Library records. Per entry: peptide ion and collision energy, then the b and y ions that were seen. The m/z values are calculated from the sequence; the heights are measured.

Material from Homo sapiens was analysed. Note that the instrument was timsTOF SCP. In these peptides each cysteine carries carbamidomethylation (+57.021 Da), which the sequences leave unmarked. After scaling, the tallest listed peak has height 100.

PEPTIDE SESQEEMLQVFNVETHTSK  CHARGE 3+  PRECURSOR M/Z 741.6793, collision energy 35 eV
304.11 34 b3
335.19 47 y3
432.17 71 b4
531.76 87 y9^2
561.22 14 b5
573.30 100 y5
690.26 44 b6
702.34 32 y6
767.39 57 y13^2
801.41 20 y7
821.30 16 b7
831.91 65 y14^2
896.43 49 y15^2
915.45 40 y8
934.38 48 b8
960.46 38 y16^2
1062.52 71 y9
1161.51 26 b10
1161.59 43 y10
1533.77 30 y13

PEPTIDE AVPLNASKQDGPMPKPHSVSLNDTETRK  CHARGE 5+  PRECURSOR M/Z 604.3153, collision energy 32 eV
317.68 100 y5^2
381.25 29 b4
404.26 68 y3
432.21 67 y7^2
495.29 52 b5
532.27 6 y9^2
533.30 54 y4
625.32 90 y11^2
634.35 48 y5
742.38 52 y13^2
749.38 63 y6
854.95 25 y15^2
863.42 27 y7
928.48 28 b18^2
969.00 37 y17^2
976.51 19 y8
1063.54 30 y9
1249.64 24 y11
1483.75 29 y13

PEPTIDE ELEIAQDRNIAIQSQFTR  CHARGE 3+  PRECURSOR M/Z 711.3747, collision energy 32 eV
372.18 41 b3
423.24 57 y3
532.30 54 y9^2
535.27 72 b9^2
556.30 79 b5
667.37 100 y11^2
766.38 20 y6
788.91 77 y13^2
799.38 46 b7
824.43 81 y14^2
879.47 65 y7
880.97 86 y15^2
950.51 26 y8

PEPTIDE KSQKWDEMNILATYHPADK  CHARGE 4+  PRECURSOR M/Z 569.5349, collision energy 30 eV
262.14 21 y2
329.69 4 b5^2
333.18 17 y3
344.19 42 b3
387.20 33 b6^2
416.20 44 y7^2
430.23 100 y4
451.72 51 y8^2
472.29 34 b4
508.26 49 y9^2
517.24 53 b8^2
564.81 43 y10^2
567.29 41 y5
574.26 49 b9^2
621.83 50 y11^2
630.81 58 b10^2
658.37 30 b5
687.35 46 y12^2
730.35 25 y6
751.87 63 y13^2
773.39 30 b13^2
773.39 45 b6
809.38 58 y14^2
831.40 21 y7
902.42 52 y15^2
902.44 38 y8
1015.52 10 y9
1033.48 23 b8
1128.60 32 y10
1147.52 37 b9
1260.60 20 b10

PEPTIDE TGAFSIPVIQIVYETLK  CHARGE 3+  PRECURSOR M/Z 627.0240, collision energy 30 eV
577.30 100 b6
651.89 97 y11^2
653.35 71 y5
674.35 83 b7
752.42 32 y6
773.42 66 b8

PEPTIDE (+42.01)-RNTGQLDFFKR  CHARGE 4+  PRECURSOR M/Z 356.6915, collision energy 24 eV
299.18 57 y4^2
303.21 41 y2
356.69 55 y5^2
450.28 100 y3
597.35 35 y4